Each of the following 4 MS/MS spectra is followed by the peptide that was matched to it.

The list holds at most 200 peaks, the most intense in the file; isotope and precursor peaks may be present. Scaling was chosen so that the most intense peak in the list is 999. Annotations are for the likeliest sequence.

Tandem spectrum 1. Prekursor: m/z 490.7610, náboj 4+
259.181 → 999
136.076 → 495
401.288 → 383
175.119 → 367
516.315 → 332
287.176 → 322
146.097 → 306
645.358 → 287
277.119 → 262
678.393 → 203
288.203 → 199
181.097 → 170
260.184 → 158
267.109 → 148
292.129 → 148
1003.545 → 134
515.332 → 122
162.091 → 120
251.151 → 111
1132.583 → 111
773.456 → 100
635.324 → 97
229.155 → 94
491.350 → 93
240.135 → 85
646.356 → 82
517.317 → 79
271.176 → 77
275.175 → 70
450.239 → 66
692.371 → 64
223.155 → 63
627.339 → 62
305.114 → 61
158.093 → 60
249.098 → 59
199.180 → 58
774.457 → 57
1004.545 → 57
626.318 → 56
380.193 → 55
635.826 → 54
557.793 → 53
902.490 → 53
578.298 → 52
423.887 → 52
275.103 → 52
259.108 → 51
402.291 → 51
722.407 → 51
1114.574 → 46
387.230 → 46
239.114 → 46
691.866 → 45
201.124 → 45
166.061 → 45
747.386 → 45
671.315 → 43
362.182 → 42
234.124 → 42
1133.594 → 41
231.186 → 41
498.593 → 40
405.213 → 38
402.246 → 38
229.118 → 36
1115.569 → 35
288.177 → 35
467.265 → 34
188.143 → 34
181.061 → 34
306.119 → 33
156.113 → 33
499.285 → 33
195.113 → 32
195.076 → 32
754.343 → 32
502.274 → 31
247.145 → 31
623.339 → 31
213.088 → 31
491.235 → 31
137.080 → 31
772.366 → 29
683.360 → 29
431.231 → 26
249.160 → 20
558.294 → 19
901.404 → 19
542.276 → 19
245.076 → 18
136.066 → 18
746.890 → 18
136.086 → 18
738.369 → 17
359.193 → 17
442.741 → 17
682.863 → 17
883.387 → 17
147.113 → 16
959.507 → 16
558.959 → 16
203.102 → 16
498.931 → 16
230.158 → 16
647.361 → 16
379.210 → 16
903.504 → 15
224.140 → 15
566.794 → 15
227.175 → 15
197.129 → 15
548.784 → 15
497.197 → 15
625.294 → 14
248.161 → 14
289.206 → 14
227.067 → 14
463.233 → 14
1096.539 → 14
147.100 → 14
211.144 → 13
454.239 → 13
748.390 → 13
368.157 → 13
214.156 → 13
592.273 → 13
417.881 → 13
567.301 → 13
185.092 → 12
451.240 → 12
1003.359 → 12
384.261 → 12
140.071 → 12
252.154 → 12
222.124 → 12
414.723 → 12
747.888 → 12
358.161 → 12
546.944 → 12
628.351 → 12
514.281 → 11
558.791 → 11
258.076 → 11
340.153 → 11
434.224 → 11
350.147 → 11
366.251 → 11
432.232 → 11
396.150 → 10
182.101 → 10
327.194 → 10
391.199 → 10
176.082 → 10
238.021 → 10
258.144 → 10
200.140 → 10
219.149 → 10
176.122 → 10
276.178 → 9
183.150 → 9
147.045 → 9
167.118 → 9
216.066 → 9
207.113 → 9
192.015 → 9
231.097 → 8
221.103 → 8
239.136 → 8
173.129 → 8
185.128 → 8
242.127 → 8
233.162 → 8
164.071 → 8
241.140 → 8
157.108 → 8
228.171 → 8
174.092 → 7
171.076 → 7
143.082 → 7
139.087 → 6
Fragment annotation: 175.119 = y1 +R, 288.203 = y2 +I, 401.288 = y3 +L, 516.315 = y4 +D, 645.358 = y5 +E, 773.456 = y6 +K, 387.230 = y6++, 902.490 = y7 +E, 1003.545 = y8 +T, 502.274 = y8++, 1132.583 = y9 +E, 566.794 = y9++, 635.324 = y10++ +H, 423.887 = y10+++, 691.866 = y11++ +L, 174.092 = b1 +[+26.0157]-F, 287.176 = b2 +L, 450.239 = b3 +Y, 578.298 = b4 +Q, 414.723 = b6++ +LH, 157.108 = y1-H2O, 158.093 = y1-NH3, 271.176 = y2-NH3, 384.261 = y3-NH3, 499.285 = y4-NH3, 442.741 = y7-H2O++, 1114.574 = y9-H2O, 557.793 = y9-H2O++, 626.318 = y10-H2O++, 682.863 = y11-H2O++, 683.360 = y11-NH3++, 746.890 = y12-H2O++, 747.386 = y12-NH3++, 146.097 = a1, 259.181 = a2, 199.180 = internal LI-CO, 201.124 = internal DL-CO, 203.102 = internal ET-CO, 213.088 = internal ET-H2O, 223.155 = internal LH-CO, 227.067 = internal ED-H2O, 227.175 = internal LI, 229.118 = internal DL, 231.097 = internal ET, 239.114 = internal HE-CO, 240.135 = internal EK-H2O, 245.076 = internal ED, 249.098 = internal HE-H2O, 251.151 = internal LH, 258.144 = internal EK, 267.109 = internal HE, 292.129 = internal YQ, 340.153 = internal EDL-H2O, 350.147 = internal HET-H2O, 358.161 = internal EDL, 359.193 = internal TEK, 362.182 = internal LHE-H2O, 368.157 = internal HET, 379.210 = internal QLH, 380.193 = internal LHE, 405.213 = internal LYQ, 497.197 = internal HETE, 542.276 = internal YQLH, 136.076 = immonium Y, 137.080 = immonium Y 13C, 147.100 = a1 13C, 176.122 = y1 13C, 241.140 = internal EK-H2O 13C, 252.154 = internal LH 13C, 260.184 = a2 13C, 288.177 = b2 13C, 289.206 = y2 13C, 402.291 = y3 13C, 451.240 = b3 13C, 517.317 = y4 13C, 558.294 = y9-H2O++ 13C, 558.791 = y9-H2O++ 13C2, 567.301 = y9++ 13C, 635.826 = y10++ 13C, 646.356 = y5 13C, 647.361 = y5 13C2, 692.371 = y11++ 13C, 747.888 = y12-NH3++ 13C, 748.390 = y12-NH3++ 13C2, 774.457 = y6 13C, 1004.545 = y8 13C, 1115.569 = y9-H2O 13C, 1133.594 = y9 13C
Peptide: [+26.0157]-FLYQLHETEKEDLIR
Match confidence: 0.85

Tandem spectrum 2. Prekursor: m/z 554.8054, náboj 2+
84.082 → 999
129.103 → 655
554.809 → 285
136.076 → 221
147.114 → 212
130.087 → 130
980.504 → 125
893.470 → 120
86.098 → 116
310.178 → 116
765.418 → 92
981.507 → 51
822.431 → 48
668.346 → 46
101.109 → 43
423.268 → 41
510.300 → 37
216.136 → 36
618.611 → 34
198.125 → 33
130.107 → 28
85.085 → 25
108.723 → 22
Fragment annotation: 147.114 = y1 +K, 765.418 = y6, 893.470 = y7 +Q, 980.504 = y8 +S, 216.136 = b2 +KS, 129.103 = y1-H2O, 130.087 = y1-NH3, 198.125 = b2-H2O, 101.109 = a1, 554.809 = precursor++, 84.082 = immonium K-NH3, 85.085 = immonium K-NH3 13C, 130.107 = y1-H2O 13C, 981.507 = y8 13C
Peptide: KSQK[+42.0106]FATEK
Match confidence: 0.85

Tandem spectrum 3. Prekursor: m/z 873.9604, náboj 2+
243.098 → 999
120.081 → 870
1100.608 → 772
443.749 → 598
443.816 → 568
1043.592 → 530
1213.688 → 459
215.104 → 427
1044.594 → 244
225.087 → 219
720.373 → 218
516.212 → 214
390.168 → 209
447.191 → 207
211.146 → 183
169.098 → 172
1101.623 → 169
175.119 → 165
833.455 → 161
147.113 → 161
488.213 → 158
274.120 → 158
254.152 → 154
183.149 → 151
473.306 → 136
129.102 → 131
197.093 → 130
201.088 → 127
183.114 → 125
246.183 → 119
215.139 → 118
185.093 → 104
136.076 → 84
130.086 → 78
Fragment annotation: 147.113 = y1 +K, 246.183 = y2 +V, 473.306 = y4 +QV, 720.373 = y6 +C[+57.0215]S, 833.455 = y7 +L, 1043.592 = y9 +PL, 1100.608 = y10 +G, 1213.688 = y11 +L, 243.098 = b2 +[+42.0106]-AE, 390.168 = b3 +F, 447.191 = b4 +G, 129.102 = y1-H2O, 130.086 = y1-NH3, 225.087 = b2-H2O, 516.212 = b5-H2O, 215.104 = a2, 183.149 = internal PL-CO, 211.146 = internal PL, 274.120 = internal LC[+57.0215], 120.081 = immonium F, 1044.594 = y9 13C
Peptide: [+42.0106]-AEFGSLGPLLC[+57.0215]SQVVK
Match confidence: 0.85

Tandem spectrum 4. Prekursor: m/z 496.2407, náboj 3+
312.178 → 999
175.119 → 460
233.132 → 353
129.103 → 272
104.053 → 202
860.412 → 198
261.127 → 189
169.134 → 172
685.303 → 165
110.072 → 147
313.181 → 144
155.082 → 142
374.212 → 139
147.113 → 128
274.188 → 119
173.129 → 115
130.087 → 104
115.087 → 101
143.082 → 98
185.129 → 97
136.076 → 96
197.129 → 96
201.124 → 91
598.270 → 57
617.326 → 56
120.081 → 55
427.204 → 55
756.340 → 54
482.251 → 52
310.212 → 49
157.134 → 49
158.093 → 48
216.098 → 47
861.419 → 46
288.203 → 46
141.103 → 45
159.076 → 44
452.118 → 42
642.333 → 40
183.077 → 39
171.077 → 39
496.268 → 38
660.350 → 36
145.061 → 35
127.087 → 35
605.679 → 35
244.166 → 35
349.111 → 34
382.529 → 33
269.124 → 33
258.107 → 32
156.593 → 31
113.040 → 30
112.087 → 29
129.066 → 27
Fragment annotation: 175.119 = y1 +R, 312.178 = y2 +H, 156.593 = y2++, 427.204 = y3 +N[+0.9840], 598.270 = y5 +GN, 685.303 = y6 +S, 756.340 = y7 +A, 261.127 = b2 +M[+15.9949]L, 374.212 = b3 +L, 158.093 = y1-NH3, 197.129 = b2-CH4SO, 310.212 = b3-CH4SO, 642.333 = b7-H2O, 233.132 = a2, 115.087 = internal AA-CO, 129.066 = internal AG, 143.082 = internal AA, 145.061 = internal GS, 157.134 = internal LA-CO, 159.076 = internal SA, 185.129 = internal LA, 216.098 = internal AGS, 104.053 = immonium M, 110.072 = immonium H, 112.087 = immonium R-NH3, 313.181 = y2 13C
Peptide: M[+15.9949]LLAAGSAASGNN[+0.9840]HR
Match confidence: 0.99

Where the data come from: This sample is of Homo sapiens origin. The sample: strain: Flp-In T-REx HEK293; material: cell lysate; genotype: stable expression of EGFP-CALCOCO1; treatment: bait: EGFP-CALCOCO1; extract: GFP immunoprecipitate. Digestion enzyme: trypsin. Mass spectrometer: Q Exactive. Fragmentation method: HCD.